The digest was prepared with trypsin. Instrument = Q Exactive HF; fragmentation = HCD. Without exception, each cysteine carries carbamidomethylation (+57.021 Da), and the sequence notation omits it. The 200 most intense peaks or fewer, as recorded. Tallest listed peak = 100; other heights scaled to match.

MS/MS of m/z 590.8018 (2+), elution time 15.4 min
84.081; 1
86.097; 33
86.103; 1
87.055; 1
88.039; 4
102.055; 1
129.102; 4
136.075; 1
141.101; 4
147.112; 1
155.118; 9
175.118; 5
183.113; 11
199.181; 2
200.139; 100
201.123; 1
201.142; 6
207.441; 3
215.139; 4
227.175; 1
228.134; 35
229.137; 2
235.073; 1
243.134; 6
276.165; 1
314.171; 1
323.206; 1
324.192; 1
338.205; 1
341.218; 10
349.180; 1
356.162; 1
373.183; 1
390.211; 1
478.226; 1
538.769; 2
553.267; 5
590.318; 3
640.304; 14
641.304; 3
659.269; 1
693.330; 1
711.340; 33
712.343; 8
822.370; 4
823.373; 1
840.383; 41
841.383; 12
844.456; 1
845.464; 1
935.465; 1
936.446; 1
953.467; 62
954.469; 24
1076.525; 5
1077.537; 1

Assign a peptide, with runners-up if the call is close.
NILEASYNTR - 0.99

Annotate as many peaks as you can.
* 86.097 = immonium L/I
* 87.055 = a1
* 102.055 = immonium E
* 136.075 = immonium Y
* 175.118 = y1
* 199.181 = internal IL-CO
* 200.139 = a2
* 201.142 = a2 M+1
* 215.139 = internal LE-CO
* 227.175 = internal IL
* 228.134 = b2
* 229.137 = b2 M+1
* 243.134 = internal LE
* 276.165 = y2
* 314.171 = internal LEA
* 323.206 = b3-H2O
* 324.192 = b3-NH3
* 341.218 = b3
* 373.183 = y3-NH3
* 390.211 = y3
* 553.267 = y4
* 640.304 = y5
* 641.304 = y5 M+1
* 693.330 = y6-H2O
* 711.340 = y6
* 712.343 = y6 M+1
* 822.370 = y7-H2O
* 823.373 = y7-H2O M+1
* 840.383 = y7
* 841.383 = y7 M+1
* 935.465 = y8-H2O
* 936.446 = y8-NH3
* 953.467 = y8
* 954.469 = y8 M+1

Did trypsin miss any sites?
No missed sites.

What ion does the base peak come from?
The ion observed at m/z 200.139 is a2. It represents the first 2 residues (NI), charge 1+, minus CO.